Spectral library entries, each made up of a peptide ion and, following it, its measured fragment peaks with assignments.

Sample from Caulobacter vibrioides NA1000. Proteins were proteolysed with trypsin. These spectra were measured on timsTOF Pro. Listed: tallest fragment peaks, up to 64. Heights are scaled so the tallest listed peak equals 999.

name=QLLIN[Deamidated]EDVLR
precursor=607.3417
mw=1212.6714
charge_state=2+
     Mass Intensity       Ion
-----------------------------
  214.156        89        a2
  306.152        28
  328.244        30
  337.226        93    b3-H2O
  338.208        52    b3-NH3
  339.203        36
  353.179        30
  355.232       275        b3
  387.264        32        y3
  388.275        22
  400.859        24
  418.247        24
  419.673        25
  422.306        32
  430.232        44     y7 2+
  496.358        27
  499.772        28
  502.300       139        y4
  505.211        26
  508.751        23
  530.382        28
  554.241        23
  563.289        27
  563.672        27
  564.808        24
  565.337        75    b5-H2O
  568.809        26
  569.300        35
  577.808        42
  589.330        62
  601.275        29
  612.291        31
  623.838        28
  631.342       320        y5
  631.977        31
  657.348        31
  684.885        26
  701.366        49
  729.343        89    y6-NH3
  743.467        36
  744.458        35
  746.333        48
  746.366       999        y6
  748.398        23
  752.416        24
  796.917        38
  845.511        38
  846.461        25
  858.476        71
  859.448       406        y7
  860.485        29
  873.961        22
  908.475        25    b8-H2O
  955.532        31
  972.538       408        y8
  973.570        23
 1002.751        22
 1008.476        22
 1014.571        43
 1015.551        87
 1019.590        22
 1085.612        25        y9
 1101.615        83
 1195.669       685
Estimated confidence: very strong, 99%

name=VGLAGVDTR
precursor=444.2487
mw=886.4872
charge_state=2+
     Mass Intensity       Ion
-----------------------------
  217.084        30
  228.112        27
  228.132        40
  229.093        65
  233.165        41
  242.114        30
  269.166        24
  270.182        38        b3
  276.166       164        y2
  278.172        27
  297.156        26
  300.172        34
  300.680        25
  325.154        40
  331.237        79
  337.169        26
  342.177       371
  343.162        43 int(AGVD)
  352.168        28
  353.223        36
  357.155        26
  368.192        42
  374.171        60    y3-NH3
  375.208        27
  379.160        45
  381.198        41
  391.191        77        y3
  392.225        31
  398.238        26        b5
  401.214        29
  410.235        75
  413.209        40
  427.267       139
  438.230        24
  455.262       110
  461.248        30
  481.280        42
  490.262        62        y4
  498.300        53
  501.259        73
  509.271        55
  514.292        26
  525.267        54
  526.295        61
  542.291       119
  543.256        30
  545.290        53
  547.285       542        y5
  559.319       363
  570.287        95
  600.301        25    y6-H2O
  601.291        25    y6-NH3
  618.320       727        y6
  628.297        31
  648.321        28
  654.373       102
  672.403       999
  673.374        26
  682.403        29
  731.410        88        y7
  770.415        27    y8-H2O
  771.393        43    y8-NH3
  788.430       402        y8
  819.476       162
Estimated confidence: very strong, 99%

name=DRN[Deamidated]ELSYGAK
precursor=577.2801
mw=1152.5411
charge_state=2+
     Mass Intensity       Ion
-----------------------------
  237.096        12
  275.167        19
  275.174        12        y3
  279.095        10
  289.157        11
  290.138        18
  313.113        12
  353.108        11
  356.149        11
  387.161        48        b3
  390.624        14
  410.186        10
  421.170        10
  428.134        14
  438.235        33        y4
  448.187        11
  450.204        16
  469.224        11
  470.261        11
  485.712        13
  498.244        12
  516.211        28        b4
  519.766        89     y9 2+
  526.193        14
  526.270        12
  532.237        12
  547.267        30
  547.748        15
  553.783        12
  572.233        13
  629.281        54        b5
  669.355        14
  688.319        18
  698.323        21    b6-H2O
  699.348        19
  716.312        52
  716.324        60        b6
  767.392        88        y7
  837.417        20
  851.390        25        a7
  851.406        18
  879.375        15
  879.391        25        b7
  883.421        12
  896.401        55
  905.466        11
  908.413        12        a8
  911.026        13
  936.399        31        b8
  936.453        19
  937.412        46
  979.465        18
 1007.440        39        b9
 1135.543       117
 1153.546       999 precursor
Estimated confidence: very strong, 99%

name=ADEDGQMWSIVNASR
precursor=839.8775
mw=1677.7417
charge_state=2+
     Mass Intensity       Ion
-----------------------------
  262.150       137        y2
  263.146        51
  283.096        42
  301.116        65  int(DGQ)
  333.187       234        y3
  388.098        46
  412.147        36
  431.145       146        b4
  447.230       627        y4
  469.168        59
  487.182        50
  488.160        74        b5
  503.210        60 int(GQMW)
  505.178        84
  505.193       113
  523.215        36
  529.276        42    y5-NH3
  546.301       708        y5
  547.278        90
  555.174        37
  557.265        46
  557.273        41
  562.185        57
  580.201        74
  588.229        35        a6
  598.211       128    b6-H2O
  599.191        69    b6-NH3
  599.206        63
  616.224       467        b6
  636.226        53
  647.357        41
  652.259        62
  659.382       330        y6
  672.267        76
  676.215        44
  712.223        38
  717.381        74
  723.290        73
  730.239        77    b7-NH3
  745.842       122
  746.418       999        y7
  747.262       421        b7
  846.429        38
  888.327        48
  905.343        94        a8
  917.406        37
  929.357        38
  932.496       808        y8
  933.340       273        b8
  965.413        46
 1002.347        43
 1020.372       107        b9
 1063.534       510        y9
 1115.458        70   b10-H2O
 1133.454        55       b10
 1212.517        69
 1232.521        37       b11
 1249.615        74
 1263.665        63
 1363.642       137       y12
 1660.733       282
 1662.769       147
 1678.759       826
 1681.786       214
Estimated confidence: very strong, 99%

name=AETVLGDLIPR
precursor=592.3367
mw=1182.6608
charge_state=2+
     Mass Intensity       Ion
-----------------------------
  210.122        42
  241.151        30
  256.129        30
  257.113        37
  266.111        41
  272.172        84        y2
  273.116        35
  284.123       164    b3-H2O
  302.134        74        b3
  330.129        31
  331.168        41
  338.167        43
  340.153        44
  349.158        32
  354.216        30
  355.196       139
  357.175        62
  357.184        51
  365.184        32
  371.231        41 int(TVLG)
  373.211       109
  383.190       128    b4-H2O
  383.204        50
  385.198        65
  385.257       151        y3
  385.445        30
  398.211        63
  402.210        59
  416.225        28
  423.275        34
  423.676        33
  427.187        41
  429.265        39
  432.229        36
  440.207        61
  442.279        29
  443.243        33
  468.206        39
  469.265        34
  481.258        33
  497.283        42
  498.337       208        y4
  515.280        32
  515.294        36
  521.322        32
  532.807        31
  560.316        33
  562.203        62
  562.260        41
  569.292        30
  577.266        30
  582.781        36
  583.333        65 precursor-H2O 2+
  613.310        30
  613.371       107        y5
  639.331        34
  670.391       999        y6
  779.372        37
  783.441        79
  783.474       834        y7
  795.452        52
  820.866        45
  882.544       127        y8
  983.590       192        y9
Estimated confidence: very strong, 99%